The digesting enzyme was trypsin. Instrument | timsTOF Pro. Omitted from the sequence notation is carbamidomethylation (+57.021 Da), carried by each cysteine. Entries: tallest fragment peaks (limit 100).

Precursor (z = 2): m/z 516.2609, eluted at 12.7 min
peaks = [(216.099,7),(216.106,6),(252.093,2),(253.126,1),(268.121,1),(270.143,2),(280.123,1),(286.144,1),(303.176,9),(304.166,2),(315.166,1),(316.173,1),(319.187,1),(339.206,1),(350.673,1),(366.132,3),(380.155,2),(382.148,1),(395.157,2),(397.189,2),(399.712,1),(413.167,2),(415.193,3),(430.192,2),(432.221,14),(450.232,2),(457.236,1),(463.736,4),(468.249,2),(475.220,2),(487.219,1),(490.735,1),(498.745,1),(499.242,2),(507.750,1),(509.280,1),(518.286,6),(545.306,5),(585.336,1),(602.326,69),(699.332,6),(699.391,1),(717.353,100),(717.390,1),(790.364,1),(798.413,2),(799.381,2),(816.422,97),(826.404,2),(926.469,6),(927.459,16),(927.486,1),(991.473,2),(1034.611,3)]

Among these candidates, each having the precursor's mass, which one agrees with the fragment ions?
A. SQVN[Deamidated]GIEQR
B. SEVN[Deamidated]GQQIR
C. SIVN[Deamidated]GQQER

SQVN[Deamidated]GIEQR, option A. The number of matched b and y ions is 10 for A, 0 for B and 2 for C.

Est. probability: 99%
Peak identities: [(216.099, "b(2)"), (303.176, "y(2)"), (315.166, "b(3)"), (399.712, "y(7)-H2O++"), (413.167, "b(4)-NH3"), (415.193, "y(3)-NH3"), (430.192, "b(4)"), (432.221, "y(3)"), (463.736, "y(8)-H2O++"), (487.219, "b(5)"), (507.750, "p-NH3++"), (545.306, "y(4)"), (602.326, "y(5)"), (717.353, "y(6)"), (798.413, "y(7)-H2O"), (816.422, "y(7)"), (926.469, "y(8)-H2O"), (927.459, "y(8)-NH3")]